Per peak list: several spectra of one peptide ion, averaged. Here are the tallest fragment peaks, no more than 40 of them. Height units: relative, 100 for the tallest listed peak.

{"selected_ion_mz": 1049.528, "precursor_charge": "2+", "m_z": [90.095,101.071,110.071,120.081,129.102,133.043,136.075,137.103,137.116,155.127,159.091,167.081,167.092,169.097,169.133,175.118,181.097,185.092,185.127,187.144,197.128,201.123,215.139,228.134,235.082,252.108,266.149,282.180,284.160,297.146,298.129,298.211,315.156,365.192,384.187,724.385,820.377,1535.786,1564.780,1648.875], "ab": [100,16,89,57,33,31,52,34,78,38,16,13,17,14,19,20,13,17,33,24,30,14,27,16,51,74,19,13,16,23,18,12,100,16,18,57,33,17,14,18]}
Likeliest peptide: FIGSHLAVAFESDPEAEIR(+10.01)
P(correct): 0.60
Annotation: imm(H) = 110.07 | imm(F) = 120.08 | y1 = 185.13 | y2 = 298.21 | y6 = 724.39

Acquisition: Organism: Escherichia coli. Fragmented by HCD.